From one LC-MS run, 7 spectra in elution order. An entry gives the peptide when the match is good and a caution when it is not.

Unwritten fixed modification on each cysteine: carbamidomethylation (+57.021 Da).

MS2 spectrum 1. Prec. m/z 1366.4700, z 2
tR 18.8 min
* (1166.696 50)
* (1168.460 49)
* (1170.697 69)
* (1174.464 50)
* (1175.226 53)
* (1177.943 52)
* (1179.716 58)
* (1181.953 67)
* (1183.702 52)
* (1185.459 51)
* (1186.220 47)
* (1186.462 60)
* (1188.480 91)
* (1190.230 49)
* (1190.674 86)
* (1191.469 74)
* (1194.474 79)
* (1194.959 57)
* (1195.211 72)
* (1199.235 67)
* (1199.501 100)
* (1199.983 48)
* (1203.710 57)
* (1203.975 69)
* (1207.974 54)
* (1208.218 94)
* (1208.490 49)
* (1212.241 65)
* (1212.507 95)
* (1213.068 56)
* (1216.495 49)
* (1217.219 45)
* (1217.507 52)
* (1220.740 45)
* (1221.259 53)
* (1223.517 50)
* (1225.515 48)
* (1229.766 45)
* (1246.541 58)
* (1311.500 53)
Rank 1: unassigned

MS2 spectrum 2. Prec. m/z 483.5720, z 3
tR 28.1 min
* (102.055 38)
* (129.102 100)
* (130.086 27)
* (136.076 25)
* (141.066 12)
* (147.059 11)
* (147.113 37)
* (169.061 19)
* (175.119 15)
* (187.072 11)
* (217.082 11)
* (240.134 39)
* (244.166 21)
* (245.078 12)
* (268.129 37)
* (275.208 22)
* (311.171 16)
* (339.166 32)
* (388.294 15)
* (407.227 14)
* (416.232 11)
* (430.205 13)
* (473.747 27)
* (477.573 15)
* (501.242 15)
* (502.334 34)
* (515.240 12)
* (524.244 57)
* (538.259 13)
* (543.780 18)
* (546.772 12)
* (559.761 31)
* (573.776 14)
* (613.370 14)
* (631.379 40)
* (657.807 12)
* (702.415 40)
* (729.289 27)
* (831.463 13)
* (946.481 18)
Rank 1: no reliable match

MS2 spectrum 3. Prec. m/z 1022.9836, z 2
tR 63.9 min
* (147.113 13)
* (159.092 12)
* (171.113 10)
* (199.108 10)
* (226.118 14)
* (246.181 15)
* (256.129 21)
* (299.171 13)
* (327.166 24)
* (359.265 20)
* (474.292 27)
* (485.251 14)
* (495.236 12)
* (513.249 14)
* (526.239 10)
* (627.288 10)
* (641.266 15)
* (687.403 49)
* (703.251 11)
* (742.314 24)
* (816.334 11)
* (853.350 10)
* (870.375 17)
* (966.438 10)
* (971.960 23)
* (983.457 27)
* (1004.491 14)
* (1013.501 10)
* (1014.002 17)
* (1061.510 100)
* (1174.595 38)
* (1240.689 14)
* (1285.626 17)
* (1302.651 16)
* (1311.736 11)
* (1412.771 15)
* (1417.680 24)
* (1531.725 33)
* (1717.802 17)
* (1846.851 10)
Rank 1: none found

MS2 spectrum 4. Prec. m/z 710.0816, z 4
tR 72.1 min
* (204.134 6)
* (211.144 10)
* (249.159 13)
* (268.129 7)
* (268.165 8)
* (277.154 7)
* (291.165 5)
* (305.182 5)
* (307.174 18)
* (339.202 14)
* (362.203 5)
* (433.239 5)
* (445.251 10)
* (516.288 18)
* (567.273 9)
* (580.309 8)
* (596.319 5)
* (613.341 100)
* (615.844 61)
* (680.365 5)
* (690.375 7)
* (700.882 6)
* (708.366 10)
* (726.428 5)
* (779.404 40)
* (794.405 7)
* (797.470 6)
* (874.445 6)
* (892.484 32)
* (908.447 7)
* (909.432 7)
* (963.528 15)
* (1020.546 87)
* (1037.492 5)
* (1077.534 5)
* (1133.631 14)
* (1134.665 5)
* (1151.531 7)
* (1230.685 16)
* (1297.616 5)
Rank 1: no peptide assigned
Seems to contain ions of: STPIGAIAQFAASGK, charge 2, m/z 709.88; its peaks: y2+ 204.134, y3+ 291.165, y4+ 362.203, y5+ 433.239, y6+ 580.309, y7+ 708.366, y8+ 779.404, y9+ 892.484, y10+ 963.528, y11+ 1020.546, y12+ 1133.631, y13+ 1230.685

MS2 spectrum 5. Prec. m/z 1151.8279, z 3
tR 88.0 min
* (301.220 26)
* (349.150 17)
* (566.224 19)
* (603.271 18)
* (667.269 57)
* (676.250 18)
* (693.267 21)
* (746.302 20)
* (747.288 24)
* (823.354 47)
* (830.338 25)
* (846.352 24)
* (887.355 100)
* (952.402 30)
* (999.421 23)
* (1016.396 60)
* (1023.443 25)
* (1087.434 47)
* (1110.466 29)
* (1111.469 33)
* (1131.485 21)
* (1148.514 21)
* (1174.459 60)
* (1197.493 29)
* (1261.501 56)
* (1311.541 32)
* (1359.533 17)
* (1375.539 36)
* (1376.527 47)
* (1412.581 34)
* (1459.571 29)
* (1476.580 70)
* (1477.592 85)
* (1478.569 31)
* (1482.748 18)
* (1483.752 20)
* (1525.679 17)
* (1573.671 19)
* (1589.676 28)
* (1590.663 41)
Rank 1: no reliable match

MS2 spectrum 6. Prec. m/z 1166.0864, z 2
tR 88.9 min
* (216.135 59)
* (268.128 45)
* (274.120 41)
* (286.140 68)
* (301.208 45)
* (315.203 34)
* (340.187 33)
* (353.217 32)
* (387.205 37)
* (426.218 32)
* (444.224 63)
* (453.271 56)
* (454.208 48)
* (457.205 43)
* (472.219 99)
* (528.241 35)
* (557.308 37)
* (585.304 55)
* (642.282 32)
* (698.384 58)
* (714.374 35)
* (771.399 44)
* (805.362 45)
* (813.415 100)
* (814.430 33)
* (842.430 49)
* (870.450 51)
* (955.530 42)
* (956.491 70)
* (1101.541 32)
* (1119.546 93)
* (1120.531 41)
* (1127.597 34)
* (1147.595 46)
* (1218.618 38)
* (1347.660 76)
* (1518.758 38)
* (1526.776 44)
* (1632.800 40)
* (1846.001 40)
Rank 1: unknown

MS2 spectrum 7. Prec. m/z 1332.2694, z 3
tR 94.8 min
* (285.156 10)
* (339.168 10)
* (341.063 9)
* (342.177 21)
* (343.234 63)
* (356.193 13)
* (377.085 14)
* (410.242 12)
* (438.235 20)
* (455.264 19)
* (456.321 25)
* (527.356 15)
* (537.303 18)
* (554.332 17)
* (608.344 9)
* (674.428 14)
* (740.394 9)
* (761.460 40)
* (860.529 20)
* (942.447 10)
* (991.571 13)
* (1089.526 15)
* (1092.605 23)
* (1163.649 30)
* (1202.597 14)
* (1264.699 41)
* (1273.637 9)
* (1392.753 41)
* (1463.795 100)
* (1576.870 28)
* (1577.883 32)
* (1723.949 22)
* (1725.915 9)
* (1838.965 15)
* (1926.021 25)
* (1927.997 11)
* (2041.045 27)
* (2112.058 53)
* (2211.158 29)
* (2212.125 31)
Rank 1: unidentified

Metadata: The sample was taken from Segatella baroniae B14. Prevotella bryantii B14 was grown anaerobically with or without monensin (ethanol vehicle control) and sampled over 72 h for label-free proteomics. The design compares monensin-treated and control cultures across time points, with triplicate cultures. Sample conditions: strain: B14; material: cells; medium: M2-B. Peptides were produced with trypsin as the protease. Peptides were fragmented with HCD and the spectra were recorded on Q Exactive HF.